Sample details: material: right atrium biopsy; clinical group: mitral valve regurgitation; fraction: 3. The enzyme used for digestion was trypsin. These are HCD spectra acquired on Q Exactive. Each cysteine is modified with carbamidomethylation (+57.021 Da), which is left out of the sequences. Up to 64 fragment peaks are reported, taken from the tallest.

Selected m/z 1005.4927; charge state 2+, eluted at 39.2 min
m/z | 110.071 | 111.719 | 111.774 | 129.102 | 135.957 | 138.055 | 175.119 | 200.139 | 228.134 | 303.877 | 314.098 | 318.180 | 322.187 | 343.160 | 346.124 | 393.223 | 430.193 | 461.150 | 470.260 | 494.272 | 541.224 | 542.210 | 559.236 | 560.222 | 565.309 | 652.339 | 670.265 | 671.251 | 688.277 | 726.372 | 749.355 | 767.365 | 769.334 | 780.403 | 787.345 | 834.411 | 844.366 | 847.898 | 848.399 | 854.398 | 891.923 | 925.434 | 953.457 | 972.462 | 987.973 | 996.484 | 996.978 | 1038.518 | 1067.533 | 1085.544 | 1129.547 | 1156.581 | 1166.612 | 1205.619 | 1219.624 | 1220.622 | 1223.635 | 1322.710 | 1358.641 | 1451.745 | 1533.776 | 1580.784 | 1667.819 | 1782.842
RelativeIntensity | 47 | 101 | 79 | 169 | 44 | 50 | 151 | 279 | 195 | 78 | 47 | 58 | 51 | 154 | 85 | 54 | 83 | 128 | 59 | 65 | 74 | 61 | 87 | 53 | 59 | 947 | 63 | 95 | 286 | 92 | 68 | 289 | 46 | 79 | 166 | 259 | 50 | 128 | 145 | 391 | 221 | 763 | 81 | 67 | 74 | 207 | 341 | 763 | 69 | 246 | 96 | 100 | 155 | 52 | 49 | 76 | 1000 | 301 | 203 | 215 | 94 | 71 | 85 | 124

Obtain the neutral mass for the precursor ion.
Applying (m/z − 1.00728) × 2 yields 2008.971 Da.

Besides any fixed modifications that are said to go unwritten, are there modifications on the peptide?
Yes. Reportable: deamidation on N13.

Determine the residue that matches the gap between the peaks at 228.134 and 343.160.
The residue matching the gap of 115.026 is aspartate (D), residue mass 115.027.

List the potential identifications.
NIDSEEVGKIASN[Deamidated]SATAFR, probability 0.99

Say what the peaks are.
175.119 y1 | 200.139 a2 | 228.134 b2 | 322.187 y2 | 343.160 b3 | 346.124 internal SEE | 393.223 y3 | 430.193 b4 | 461.150 internal DSEE | 494.272 y4 | 541.224 b5-H2O | 542.210 b5-NH3 | 559.236 b5 | 565.309 y5 | 652.339 y6 | 670.265 b6-H2O | 671.251 b6-NH3 | 688.277 b6 | 726.372 y14++ | 749.355 y7-H2O | 767.365 y7 | 769.334 b7-H2O | 787.345 b7 | 834.411 y16++ | 844.366 b8 | 854.398 y8 | 891.923 y17++ | 925.434 y9 | 972.462 b9 | 996.484 precursor-H2O++ | 996.978 precursor-NH3++ | 1038.518 y10 | 1067.533 b10-H2O | 1085.544 b10 | 1156.581 b11 | 1166.612 y11 | 1205.619 y12-H2O | 1223.635 y12 | 1322.710 y13 | 1358.641 b13 | 1451.745 y14 | 1580.784 y15 | 1667.819 y16 | 1782.842 y17

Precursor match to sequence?
The computed m/z is 1005.4924; the error is therefore +0.3 ppm.

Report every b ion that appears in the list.
b2, b3, b4, b5, b6, b7, b8, b9, b10, b11 and b13.

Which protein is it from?
Collagen alpha-3(VI) chain (COL6A3, P12111), residues 1780 to 1798.

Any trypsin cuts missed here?
Missed cleavage count: 1; located after K9.